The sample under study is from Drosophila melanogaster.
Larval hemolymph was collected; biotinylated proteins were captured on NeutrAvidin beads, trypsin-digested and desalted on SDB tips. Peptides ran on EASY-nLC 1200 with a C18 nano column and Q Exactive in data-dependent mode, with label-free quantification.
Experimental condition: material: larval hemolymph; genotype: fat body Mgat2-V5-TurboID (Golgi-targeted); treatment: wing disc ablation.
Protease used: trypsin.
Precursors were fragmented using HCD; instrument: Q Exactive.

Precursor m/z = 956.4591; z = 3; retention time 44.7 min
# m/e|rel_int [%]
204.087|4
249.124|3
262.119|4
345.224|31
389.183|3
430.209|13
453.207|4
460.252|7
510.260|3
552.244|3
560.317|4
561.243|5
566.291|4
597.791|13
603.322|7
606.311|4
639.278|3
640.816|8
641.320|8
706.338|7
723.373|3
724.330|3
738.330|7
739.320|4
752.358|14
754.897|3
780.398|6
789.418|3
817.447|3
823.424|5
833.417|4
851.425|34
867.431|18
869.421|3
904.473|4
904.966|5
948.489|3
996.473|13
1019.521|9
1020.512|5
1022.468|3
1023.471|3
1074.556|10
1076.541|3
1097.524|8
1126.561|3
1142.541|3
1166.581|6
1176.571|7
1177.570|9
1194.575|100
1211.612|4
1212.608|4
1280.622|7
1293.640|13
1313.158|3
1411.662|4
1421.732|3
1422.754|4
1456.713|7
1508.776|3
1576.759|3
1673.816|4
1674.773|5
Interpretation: LSHDLGEVPAFNMYVPTESGYASNLR
Confidence in the match: very strong, 99%
Could also be: none
Formula: C127H191N33O41S; Theoretical neutral mass: 2866.3596 Da; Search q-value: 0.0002; Organism: Drosophila melanogaster; Observed mass: 2866.355 Da; Residues the ladder does not order: L1-D4, G6-E7, A22-R26
Peak labels:
262.119,internal FN
430.209,internal PAFN
453.207,b4+
510.260,b10++
560.317,y5+
566.291,b5+
597.791,y11++
640.816,b12++
641.320,b12++ 13C
706.338,b13++
723.373,y6+
752.358,b7+
780.398,y7+
833.417,b8-H2O+
851.425,b8+
867.431,y8+
948.489,b9+
996.473,y9+
1019.521,b10+
1097.524,y10+
1142.541,y21-H2O++
1166.581,b11+
1176.571,y11-H2O+
1177.570,y11-H2O+ 13C
1194.575,y11+
1280.622,b12+
1293.640,y12+
1411.662,b13+
1456.713,y13+
1673.816,b15+